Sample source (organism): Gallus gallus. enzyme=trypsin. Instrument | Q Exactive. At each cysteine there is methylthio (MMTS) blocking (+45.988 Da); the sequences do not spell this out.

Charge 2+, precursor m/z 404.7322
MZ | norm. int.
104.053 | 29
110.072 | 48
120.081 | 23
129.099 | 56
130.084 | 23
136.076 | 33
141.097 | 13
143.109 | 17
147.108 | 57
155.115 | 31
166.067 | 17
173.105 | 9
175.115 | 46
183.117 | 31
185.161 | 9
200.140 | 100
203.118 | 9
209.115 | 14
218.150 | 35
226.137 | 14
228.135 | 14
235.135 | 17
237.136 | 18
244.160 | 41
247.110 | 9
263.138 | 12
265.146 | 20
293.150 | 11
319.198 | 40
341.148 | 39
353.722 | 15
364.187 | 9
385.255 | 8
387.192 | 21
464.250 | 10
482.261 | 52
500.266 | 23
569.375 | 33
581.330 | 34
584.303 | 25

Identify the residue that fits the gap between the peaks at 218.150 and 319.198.
It works out to 101.048, which fits threonine (T) (residue mass 101.048).

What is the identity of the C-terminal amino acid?
Lysine, symbol K.

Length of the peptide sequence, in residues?
It has 7 residues.

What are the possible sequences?
NLVYTAK - very strong, 99%

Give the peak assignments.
[(130.084, "y1-NH3"), (136.076, "Imm-Y"), (200.140, "a2"), (218.150, "y2"), (228.135, "b2"), (319.198, "y3"), (364.187, "int(VYT)"), (464.250, "y4-H2O"), (482.261, "y4"), (581.330, "y5")]

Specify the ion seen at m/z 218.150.
At m/z 218.150: y2, corresponding to the last 2 residues (AK), charge 1+.

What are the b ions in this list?
b2.

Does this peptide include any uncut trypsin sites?
No missed cleavages.